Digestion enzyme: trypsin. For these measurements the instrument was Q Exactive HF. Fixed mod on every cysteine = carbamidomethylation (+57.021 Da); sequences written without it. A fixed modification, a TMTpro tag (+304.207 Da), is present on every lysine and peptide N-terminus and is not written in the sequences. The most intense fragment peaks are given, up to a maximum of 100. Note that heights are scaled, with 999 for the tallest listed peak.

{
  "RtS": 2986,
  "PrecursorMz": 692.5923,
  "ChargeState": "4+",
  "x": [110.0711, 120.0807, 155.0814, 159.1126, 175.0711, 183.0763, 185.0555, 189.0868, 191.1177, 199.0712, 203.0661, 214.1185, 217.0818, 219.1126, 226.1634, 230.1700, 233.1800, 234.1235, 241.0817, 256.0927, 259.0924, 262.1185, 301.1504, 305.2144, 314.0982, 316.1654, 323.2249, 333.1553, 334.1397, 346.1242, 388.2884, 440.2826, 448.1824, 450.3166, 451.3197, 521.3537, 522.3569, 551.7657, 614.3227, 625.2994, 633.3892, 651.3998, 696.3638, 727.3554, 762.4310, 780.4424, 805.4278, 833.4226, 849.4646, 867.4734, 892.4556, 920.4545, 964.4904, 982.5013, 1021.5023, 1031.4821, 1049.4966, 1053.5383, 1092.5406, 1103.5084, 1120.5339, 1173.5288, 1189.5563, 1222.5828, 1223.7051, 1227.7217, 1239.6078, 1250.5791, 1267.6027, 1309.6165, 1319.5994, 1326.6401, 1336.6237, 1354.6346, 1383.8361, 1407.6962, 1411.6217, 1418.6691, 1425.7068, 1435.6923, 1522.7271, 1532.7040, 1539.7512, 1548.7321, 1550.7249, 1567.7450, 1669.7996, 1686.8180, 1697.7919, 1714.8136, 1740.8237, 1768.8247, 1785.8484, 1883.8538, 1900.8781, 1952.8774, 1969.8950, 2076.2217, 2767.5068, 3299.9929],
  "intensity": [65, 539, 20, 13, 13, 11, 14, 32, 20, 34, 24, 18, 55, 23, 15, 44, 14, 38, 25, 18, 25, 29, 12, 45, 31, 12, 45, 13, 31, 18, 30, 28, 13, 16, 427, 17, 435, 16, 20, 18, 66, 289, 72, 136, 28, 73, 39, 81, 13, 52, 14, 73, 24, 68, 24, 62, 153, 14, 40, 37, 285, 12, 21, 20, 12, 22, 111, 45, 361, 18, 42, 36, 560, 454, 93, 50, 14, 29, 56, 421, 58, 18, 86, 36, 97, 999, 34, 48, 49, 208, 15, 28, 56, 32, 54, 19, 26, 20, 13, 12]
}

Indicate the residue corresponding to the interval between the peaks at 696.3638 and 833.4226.
With a residue mass of 137.0589, histidine (H) matches the gap of 137.0588.

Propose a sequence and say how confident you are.
1. NNYHSEAFSVNFADSEEAK (0.99)

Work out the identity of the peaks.
451.3197 y_1, 226.1634 y_1++, 522.3569 y_2, 651.3998 y_3, 780.4424 y_4, 867.4734 y_5, 982.5013 y_6, 1053.5383 y_7, 696.3638 b_3, 833.4226 b_4, 920.4545 b_5, 1049.4966 b_6, 1120.5339 b_7, 1267.6027 b_8, 1354.6346 b_9, 727.3554 b_10++, 1567.7450 b_11, 1714.8136 b_12, 1785.8484 b_13, 1900.8781 b_14, 633.3892 y_3-H2O, 762.4310 y_4-H2O, 849.4646 y_5-H2O, 964.4904 y_6-H2O, 1031.4821 b_6-H2O, 1103.5084 b_7-NH3, 551.7657 b_7-H2O++, 1250.5791 b_8-NH3, 625.2994 b_8-H2O++, 1336.6237 b_9-H2O, 1435.6923 b_10-H2O, 1550.7249 b_11-NH3, 1697.7919 b_12-NH3, 1768.8247 b_13-NH3, 1883.8538 b_14-NH3, 1969.8950 b_15-H2O, 805.4278 a_4, 892.4556 a_5, 1021.5023 a_6, 1092.5406 a_7, 1239.6078 a_8, 1326.6401 a_9, 1539.7512 a_11, 1686.8180 a_12, 175.0711 DS-CO internal, 185.0555 DS-H2O internal, 189.0868 SE-CO internal, 191.1177 AF-CO internal, 199.0712 SE-H2O internal, 203.0661 DS internal, 214.1185 VN internal, 217.0818 SE internal, 219.1126 AF internal, 234.1235 NF-CO internal, 241.0817 EE-H2O internal, 259.0924 EE internal, 262.1185 NF internal, 301.1504 SVN internal, 333.1553 NFA internal, 334.1397 FAD internal, 346.1242 SEE internal, 448.1824 NFAD internal, 110.0711 immonium H, 120.0807 immonium F, 305.2144 intact tag

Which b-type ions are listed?
b3, b4, b5, b6, b7, b8, b9, b10, b11, b12, b13 and b14.

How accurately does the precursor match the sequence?
The mass error is +0.7 ppm, as the calculated m/z is 692.5918.